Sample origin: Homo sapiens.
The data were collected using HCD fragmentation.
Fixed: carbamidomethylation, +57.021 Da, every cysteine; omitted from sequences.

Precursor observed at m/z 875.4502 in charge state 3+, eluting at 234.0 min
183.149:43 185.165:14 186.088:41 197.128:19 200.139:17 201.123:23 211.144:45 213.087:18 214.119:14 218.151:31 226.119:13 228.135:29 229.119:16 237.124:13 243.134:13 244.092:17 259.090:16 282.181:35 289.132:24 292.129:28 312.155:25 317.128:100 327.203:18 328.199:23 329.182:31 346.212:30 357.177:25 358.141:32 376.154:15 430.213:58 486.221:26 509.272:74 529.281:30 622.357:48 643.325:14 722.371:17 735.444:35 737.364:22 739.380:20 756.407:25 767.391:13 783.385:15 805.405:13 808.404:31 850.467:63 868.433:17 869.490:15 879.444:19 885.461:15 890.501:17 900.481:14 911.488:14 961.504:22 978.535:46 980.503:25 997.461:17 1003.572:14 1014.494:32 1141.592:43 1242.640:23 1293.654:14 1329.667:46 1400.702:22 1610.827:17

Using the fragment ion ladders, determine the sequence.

From precursor m/z 875.4502 and charge 3+, the neutral mass comes to 2623.329 Da.

Reading the y ions from the C-terminus, with water plus a proton (19.018) as the start:
y2 218.151: +199.133 = possibly A + K (order not shown)
y3 346.212: +128.061 = Q
y4 509.272: +163.060 = Y
y5 622.357: +113.085 = L/I
y6 735.444: +113.087 = L/I
y7 850.467: +115.023 = D
y8 978.535: +128.068 = Q
y9 1141.592: +163.057 = Y
y10 1242.640: +101.048 = T
y11 1329.667: +87.027 = S
y12 1400.702: +71.035 = A
From the final y ion to the whole peptide (MH+): 1223.63 = a gap, left open

With a proton (1.007) as the starting point, the b ladder from the N-terminus reads:
b2 186.088: +185.081 = possibly A + N, or G + Q (order not shown)
b3 317.128: +131.040 = M
b4 430.213: +113.085 = L/I
b5 529.281: +99.068 = V
b6 643.325: +114.044 = N
b7 756.407: +113.082 = L/I
b8 885.461: +129.054 = E
b9 1014.494: +129.033 = E

Across the two ladders, b 1014.494 to the complement of y 1400.702: 210.15 = possibly L/I + P (order not shown)

Putting the steps together: <gap 185.081>MLVNLEE<gap 210.15>ASTYQDLLYQ<gap 199.133>. This is not a full sequence. L stands for leucine or isoleucine, which have the same mass.

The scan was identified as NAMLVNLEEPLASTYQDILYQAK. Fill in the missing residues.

NA accounts for the 185.081 gap (calc. 185.080).
PL accounts for the 210.15 gap (calc. 210.137).
AK accounts for the 199.133 gap (calc. 199.132).
The peptide's calculated mass is 2623.320 Da.

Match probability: 0.99
Annotated peaks: [(218.151, "y2"), (346.212, "y3"), (509.272, "y4"), (622.357, "y5"), (735.444, "y6"), (850.467, "y7"), (978.535, "y8"), (1141.592, "y9"), (1242.640, "y10"), (1329.667, "y11"), (1400.702, "y12"), (186.088, "b2"), (317.128, "b3"), (430.213, "b4"), (529.281, "b5"), (643.325, "b6"), (756.407, "b7"), (885.461, "b8"), (1014.494, "b9"), (200.139, "y2-H2O"), (201.123, "y2-NH3"), (328.199, "y3-H2O"), (329.182, "y3-NH3"), (961.504, "y8-NH3"), (739.380, "b7-NH3"), (868.433, "b8-NH3"), (997.461, "b9-NH3"), (289.132, "a3"), (183.149, "int(PL-CO)"), (211.144, "int(PL)"), (214.119, "int(VN)"), (228.135, "int(NL)"), (229.119, "int(DI)"), (243.134, "int(LE)"), (244.092, "int(QD)"), (282.181, "int(PLA)"), (292.129, "int(YQ)"), (327.203, "int(LVN)"), (357.177, "int(NLE)"), (486.221, "int(NLEE)")]